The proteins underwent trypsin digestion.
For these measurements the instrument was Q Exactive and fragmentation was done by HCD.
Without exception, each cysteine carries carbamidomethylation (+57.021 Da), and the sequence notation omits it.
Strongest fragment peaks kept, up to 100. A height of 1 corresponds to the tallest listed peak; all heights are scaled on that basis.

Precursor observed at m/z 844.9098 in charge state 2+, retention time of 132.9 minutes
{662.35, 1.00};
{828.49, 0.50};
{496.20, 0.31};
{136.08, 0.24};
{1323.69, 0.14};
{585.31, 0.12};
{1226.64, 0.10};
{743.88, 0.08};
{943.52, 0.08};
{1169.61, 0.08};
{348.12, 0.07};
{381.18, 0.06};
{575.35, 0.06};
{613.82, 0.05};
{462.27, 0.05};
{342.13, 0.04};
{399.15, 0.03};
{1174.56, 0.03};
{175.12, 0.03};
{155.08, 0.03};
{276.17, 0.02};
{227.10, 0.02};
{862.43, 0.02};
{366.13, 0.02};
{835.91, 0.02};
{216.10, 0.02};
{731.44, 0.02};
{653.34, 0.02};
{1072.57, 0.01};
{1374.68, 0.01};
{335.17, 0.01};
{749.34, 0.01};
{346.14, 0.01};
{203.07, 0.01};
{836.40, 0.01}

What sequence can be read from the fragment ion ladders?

Precursor m/z 844.9098 at 2+ works out to 1687.805 Da neutral mass.

From a start of water plus a proton (19.018), the y ions read from the C-terminal end:
y1 175.12: +156.10 = R
y2 276.17: +101.05 = T
y4 462.27: +186.10 = possibly S + V
y5 575.35: +113.08 = L/I
y 731.44: +156.09 = possibly R, or G + V
y 828.49: +97.05 = P
y 943.52: +115.03 = D
y 1072.57: +129.05 = E
y 1169.61: +97.04 = P
y 1226.64: +57.03 = G
y 1323.69: +97.05 = P
Intact peptide (MH+) less the final y ion: 365.12 = a gap of unknown composition

b ladder, read from the N-terminal end, beginning with a proton (1.007):
b2 203.07: +202.06 = possibly A + M, or D + S
b3 366.13: +163.06 = Y

From these steps alone: [202.06]YPGPEDP[156.09]L[186.10]TR. Any L could be I.

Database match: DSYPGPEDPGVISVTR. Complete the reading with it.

DS accounts for the 202.06 gap (calc. 202.059).
GV accounts for the 156.09 gap (calc. 156.090).
SV accounts for the 186.10 gap (calc. 186.100).
Its calculated mass is 1687.805 Da, and the precursor gives 1687.805.

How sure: 99%
Annotation:
175.12 → y1
276.17 → y2
462.27 → y4
575.35 → y5
731.44 → y7
828.49 → y8
943.52 → y9
1072.57 → y10
1169.61 → y11
585.31 → y11++
1226.64 → y12
613.82 → y12++
1323.69 → y13
662.35 → y13++
743.88 → y14++
203.07 → b2
366.13 → b3
653.34 → y13-H2O++
348.12 → b3-H2O
836.40 → parent-NH3++
155.08 → internal PG
227.10 → internal PE
342.13 → internal PED
381.18 → internal PGPE
399.15 → internal GPED
496.20 → internal PGPED
136.08 → imm. Y